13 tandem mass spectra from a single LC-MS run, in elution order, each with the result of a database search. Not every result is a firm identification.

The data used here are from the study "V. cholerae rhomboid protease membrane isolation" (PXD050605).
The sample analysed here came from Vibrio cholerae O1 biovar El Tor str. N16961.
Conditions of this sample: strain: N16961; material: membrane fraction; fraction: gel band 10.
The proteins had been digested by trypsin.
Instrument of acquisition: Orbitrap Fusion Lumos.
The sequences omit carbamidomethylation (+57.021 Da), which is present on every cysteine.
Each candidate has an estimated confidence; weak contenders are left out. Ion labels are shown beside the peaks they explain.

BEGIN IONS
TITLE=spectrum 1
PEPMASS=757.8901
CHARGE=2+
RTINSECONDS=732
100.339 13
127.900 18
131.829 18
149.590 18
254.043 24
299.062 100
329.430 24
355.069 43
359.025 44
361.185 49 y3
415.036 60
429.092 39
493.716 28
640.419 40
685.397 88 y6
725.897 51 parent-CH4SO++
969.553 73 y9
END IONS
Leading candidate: AAM(ox)QQGNIPVKGER
Estimated confidence: weak

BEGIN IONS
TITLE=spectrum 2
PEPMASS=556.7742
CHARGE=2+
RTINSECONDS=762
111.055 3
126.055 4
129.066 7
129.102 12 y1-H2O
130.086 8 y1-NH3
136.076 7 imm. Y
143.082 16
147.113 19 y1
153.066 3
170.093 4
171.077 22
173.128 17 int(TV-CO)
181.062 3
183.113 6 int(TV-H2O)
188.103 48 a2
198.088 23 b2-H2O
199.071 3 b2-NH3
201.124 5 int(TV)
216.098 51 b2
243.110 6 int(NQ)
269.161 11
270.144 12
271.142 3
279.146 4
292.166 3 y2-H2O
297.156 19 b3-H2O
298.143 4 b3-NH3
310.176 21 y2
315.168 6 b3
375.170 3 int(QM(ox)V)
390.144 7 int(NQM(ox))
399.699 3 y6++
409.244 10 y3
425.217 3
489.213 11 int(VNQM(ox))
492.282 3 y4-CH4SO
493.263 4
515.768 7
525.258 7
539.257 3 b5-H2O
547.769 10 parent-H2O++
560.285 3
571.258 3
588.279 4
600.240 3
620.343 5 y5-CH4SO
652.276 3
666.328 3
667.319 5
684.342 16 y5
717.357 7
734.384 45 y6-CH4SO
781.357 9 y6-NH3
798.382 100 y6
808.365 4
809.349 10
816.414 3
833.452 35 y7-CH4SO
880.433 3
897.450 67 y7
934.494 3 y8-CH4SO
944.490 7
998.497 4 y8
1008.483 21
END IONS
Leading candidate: NTVNQM(ox)VYK
Estimated confidence: very strong

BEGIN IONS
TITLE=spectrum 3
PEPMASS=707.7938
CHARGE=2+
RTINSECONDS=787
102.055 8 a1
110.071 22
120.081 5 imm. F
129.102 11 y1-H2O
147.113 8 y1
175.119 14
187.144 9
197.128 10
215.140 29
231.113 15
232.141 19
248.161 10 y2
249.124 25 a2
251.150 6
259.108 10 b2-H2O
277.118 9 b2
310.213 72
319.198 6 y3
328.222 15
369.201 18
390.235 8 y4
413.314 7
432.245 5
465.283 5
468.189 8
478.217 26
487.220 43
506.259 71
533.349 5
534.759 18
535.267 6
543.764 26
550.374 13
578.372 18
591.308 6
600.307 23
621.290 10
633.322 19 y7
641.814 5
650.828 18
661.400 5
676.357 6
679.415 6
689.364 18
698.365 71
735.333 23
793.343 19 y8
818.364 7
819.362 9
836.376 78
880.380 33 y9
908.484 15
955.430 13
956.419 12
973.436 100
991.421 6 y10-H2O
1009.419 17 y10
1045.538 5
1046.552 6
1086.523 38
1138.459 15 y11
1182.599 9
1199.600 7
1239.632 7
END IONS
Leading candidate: EFEESCGGEAATK
Estimated confidence: very strong
Looks chimeric with: LTILHTNDHHGR/2 at m/z 707.37, with y1 175.119, b2 215.140, y2 232.141, b3 328.222, y3 369.201, y4 506.259, b6 679.415, y6 735.333, y7 836.376, b8 908.484, y8 973.436, b9 1045.538, y9 1086.523, b10 1182.599, y10 1199.600

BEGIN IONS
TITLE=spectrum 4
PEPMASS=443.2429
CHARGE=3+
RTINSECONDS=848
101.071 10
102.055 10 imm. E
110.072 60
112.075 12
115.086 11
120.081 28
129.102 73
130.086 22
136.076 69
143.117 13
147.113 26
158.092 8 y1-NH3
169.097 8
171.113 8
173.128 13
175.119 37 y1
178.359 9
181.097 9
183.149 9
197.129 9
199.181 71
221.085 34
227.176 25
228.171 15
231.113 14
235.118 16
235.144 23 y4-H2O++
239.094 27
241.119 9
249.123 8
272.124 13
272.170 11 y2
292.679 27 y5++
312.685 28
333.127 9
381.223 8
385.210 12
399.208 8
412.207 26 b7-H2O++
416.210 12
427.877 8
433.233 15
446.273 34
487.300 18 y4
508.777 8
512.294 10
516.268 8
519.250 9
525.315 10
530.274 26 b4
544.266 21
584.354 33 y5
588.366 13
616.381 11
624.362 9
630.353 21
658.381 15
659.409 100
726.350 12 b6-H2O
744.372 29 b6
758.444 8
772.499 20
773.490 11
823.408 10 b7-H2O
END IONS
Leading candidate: RMLEVDPSKPR
Estimated confidence: very strong

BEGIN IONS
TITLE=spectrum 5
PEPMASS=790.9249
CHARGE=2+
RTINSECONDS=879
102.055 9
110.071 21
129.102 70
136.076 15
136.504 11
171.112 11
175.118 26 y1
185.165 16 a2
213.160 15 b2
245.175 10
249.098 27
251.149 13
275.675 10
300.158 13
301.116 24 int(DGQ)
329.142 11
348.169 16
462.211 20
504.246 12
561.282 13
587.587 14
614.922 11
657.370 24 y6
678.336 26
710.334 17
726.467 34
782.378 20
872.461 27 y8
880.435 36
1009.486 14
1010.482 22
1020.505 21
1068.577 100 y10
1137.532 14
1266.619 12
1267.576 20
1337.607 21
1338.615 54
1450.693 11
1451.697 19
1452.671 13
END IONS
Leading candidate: IVDGQPVSQPGQTVR
Estimated confidence: strong

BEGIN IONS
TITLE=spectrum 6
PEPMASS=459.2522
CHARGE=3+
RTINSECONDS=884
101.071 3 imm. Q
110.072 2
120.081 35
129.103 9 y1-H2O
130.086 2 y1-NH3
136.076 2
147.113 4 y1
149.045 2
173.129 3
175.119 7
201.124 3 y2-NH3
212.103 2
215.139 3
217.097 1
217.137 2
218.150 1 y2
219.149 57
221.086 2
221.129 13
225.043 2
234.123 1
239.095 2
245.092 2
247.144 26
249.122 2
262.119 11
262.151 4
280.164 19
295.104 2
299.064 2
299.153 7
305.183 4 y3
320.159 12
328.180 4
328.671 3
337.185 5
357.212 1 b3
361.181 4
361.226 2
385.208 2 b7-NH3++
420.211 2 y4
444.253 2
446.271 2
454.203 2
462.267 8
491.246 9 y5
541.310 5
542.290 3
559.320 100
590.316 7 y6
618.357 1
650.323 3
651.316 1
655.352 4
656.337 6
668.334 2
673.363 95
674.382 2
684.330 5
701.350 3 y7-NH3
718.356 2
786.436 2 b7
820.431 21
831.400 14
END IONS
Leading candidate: IKDLSTQVADSAK
Estimated confidence: strong

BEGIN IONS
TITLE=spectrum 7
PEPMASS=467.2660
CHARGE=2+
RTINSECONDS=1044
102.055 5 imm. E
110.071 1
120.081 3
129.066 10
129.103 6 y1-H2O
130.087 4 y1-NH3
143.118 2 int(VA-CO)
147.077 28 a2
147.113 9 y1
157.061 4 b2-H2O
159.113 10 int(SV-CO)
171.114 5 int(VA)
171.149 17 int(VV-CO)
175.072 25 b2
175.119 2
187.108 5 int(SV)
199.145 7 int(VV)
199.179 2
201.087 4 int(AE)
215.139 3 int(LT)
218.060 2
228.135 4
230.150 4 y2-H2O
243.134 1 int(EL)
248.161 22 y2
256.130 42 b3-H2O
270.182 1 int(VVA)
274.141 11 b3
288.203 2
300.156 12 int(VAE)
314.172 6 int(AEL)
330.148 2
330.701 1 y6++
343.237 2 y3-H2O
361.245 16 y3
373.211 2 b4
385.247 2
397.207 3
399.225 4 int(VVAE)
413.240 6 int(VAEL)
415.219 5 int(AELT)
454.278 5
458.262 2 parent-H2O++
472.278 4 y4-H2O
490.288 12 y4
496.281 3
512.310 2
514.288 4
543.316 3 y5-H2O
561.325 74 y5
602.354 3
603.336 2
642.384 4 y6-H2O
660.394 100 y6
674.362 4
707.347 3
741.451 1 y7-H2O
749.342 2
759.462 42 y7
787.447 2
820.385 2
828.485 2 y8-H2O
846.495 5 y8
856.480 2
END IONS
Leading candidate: SSVVAELTK
Estimated confidence: very strong

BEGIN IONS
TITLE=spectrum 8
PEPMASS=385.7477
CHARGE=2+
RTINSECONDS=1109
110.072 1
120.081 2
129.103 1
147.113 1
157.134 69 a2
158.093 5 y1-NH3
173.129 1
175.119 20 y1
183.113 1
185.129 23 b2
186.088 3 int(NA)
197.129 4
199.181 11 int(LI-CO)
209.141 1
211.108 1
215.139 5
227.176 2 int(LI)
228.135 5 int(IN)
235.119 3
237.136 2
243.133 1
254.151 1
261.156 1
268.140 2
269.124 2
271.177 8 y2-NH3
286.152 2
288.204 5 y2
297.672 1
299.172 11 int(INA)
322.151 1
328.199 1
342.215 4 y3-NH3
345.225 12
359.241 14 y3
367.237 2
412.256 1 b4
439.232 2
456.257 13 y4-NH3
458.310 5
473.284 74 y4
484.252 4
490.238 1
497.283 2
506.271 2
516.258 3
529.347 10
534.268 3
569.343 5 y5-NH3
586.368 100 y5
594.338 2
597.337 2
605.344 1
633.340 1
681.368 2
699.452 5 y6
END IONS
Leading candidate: ALINALR
Estimated confidence: very strong
Looks chimeric with: ERFTVLISPHVNK/4 at m/z 385.72, with y1 147.113, y2 261.156, b2 286.152, y4 497.283, b4 534.268, y5 594.338, b5 633.340, y6 681.368

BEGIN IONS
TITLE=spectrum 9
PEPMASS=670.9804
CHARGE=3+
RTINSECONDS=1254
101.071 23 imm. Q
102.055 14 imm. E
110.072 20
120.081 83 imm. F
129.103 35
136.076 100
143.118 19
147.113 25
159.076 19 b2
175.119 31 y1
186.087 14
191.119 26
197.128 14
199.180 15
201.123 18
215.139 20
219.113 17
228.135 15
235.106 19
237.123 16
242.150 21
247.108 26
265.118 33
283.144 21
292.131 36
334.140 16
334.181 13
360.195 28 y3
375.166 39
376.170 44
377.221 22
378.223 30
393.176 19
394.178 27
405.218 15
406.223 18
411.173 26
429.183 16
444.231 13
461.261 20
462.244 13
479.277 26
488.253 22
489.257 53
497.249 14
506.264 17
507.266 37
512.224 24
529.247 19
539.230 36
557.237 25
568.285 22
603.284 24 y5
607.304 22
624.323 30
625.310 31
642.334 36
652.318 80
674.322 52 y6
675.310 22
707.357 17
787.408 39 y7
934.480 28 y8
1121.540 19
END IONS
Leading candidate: SADANFSAGQQFLAENGQR
Estimated confidence: strong

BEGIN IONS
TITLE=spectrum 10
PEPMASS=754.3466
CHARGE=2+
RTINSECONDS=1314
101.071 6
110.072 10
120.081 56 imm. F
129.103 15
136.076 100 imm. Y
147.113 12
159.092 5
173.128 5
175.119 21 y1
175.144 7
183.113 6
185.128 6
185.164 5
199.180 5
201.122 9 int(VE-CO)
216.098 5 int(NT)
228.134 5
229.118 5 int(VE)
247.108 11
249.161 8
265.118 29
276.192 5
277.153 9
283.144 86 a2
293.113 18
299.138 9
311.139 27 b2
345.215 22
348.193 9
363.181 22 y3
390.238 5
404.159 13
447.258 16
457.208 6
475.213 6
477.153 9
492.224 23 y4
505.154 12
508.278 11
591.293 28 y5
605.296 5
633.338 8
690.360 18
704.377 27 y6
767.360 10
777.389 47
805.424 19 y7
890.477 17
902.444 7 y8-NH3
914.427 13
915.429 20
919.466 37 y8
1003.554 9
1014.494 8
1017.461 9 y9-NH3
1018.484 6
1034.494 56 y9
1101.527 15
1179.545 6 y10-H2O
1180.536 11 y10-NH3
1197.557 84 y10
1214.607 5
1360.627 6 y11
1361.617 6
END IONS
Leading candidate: FYYDNTLVEGMR
Estimated confidence: very strong

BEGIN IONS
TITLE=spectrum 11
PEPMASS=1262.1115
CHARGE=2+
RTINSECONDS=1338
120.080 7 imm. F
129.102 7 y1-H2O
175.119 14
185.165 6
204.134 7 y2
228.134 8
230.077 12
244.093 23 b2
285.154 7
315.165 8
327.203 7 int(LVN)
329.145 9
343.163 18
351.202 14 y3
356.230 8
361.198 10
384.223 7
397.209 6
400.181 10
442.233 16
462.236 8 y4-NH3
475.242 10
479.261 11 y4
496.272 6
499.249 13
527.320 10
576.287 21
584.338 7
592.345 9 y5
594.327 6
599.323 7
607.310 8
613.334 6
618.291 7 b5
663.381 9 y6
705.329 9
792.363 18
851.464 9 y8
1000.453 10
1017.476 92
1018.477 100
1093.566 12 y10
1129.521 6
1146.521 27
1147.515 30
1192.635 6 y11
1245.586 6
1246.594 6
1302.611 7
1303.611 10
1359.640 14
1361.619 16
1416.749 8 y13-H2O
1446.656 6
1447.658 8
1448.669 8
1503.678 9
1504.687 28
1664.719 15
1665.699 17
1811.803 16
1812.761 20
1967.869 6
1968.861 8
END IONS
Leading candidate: DQLNFQNNDELVNQSTAIQFGK
Estimated confidence: strong

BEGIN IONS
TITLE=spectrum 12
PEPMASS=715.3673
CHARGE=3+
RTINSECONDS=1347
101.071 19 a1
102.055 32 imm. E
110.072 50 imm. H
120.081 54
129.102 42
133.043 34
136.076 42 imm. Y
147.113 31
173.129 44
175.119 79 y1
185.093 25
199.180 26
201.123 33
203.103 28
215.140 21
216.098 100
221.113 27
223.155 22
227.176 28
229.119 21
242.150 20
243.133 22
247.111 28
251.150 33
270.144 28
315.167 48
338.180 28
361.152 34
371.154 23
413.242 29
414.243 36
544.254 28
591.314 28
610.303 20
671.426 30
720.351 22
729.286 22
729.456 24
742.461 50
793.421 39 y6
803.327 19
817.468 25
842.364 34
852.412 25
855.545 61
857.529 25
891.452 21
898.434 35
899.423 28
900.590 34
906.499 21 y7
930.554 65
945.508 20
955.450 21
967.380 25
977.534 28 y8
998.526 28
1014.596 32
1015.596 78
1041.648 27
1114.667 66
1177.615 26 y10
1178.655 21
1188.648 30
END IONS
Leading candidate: QEVLNVHM(ox)AEAIENYLVR
Estimated confidence: strong

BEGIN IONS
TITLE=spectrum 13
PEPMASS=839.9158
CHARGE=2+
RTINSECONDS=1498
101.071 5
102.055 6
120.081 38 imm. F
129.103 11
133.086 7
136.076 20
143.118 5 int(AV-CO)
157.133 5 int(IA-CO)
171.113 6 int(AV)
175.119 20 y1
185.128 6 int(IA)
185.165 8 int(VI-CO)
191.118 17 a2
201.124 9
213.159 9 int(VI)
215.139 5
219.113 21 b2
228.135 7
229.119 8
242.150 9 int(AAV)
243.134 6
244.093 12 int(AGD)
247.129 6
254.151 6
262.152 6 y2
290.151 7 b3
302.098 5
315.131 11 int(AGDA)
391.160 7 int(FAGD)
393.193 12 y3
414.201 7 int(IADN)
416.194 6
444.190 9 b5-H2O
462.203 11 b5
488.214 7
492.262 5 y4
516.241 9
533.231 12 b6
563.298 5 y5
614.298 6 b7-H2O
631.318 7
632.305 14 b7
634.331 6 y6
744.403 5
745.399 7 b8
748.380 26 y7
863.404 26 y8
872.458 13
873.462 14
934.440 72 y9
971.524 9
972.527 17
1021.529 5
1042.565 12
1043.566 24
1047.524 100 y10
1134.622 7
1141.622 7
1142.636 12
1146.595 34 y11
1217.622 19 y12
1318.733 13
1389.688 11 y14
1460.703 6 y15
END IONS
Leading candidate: AFAGDAVIADNAAVMSR
Estimated confidence: very strong
Looks chimeric with: FSDGEVAVQINENVR/2 at m/z 838.92, with y5 631.318, y6 744.403, y7 872.458, y8 971.524, y9 1042.565